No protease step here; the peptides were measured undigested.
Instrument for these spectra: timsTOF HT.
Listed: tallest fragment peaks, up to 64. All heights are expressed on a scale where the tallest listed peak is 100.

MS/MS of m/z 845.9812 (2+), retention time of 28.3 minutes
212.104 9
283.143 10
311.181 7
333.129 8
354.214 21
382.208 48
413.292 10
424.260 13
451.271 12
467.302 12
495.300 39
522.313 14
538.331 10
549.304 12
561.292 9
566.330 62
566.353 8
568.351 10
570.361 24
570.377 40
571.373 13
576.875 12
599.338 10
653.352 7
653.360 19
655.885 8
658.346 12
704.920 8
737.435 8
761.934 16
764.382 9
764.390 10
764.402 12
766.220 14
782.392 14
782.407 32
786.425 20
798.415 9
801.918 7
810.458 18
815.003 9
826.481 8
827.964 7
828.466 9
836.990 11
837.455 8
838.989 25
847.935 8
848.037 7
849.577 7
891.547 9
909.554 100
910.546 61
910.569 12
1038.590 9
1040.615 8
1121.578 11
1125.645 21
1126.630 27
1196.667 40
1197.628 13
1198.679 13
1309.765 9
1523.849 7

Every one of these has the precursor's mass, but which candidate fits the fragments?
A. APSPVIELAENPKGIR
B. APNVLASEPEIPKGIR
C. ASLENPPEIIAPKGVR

The answer is B. Compare the matched b and y ions: 5 for A, 16 for B and 1 for C.

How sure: almost certain
Assigned peaks: {"y8": 909.55, "b6": 566.33, "b4": 382.21, "y5": 570.38, "y11": 1196.67, "b5": 495.30, "b8": 782.41, "a4": 354.21, "y10": 1125.65, "b7": 653.36, "y15 2+": 810.46, "y14 2+": 761.93, "int(PNVL)": 424.26, "a5": 467.30, "b6-NH3": 549.30, "b11": 1121.58, "b8-H2O": 764.39, "b3": 283.14, "int(PN)": 212.10, "y8-H2O": 891.55, "y12": 1309.77, "y9": 1038.59, "p-NH3 2+": 837.46, "y13 2+": 704.92}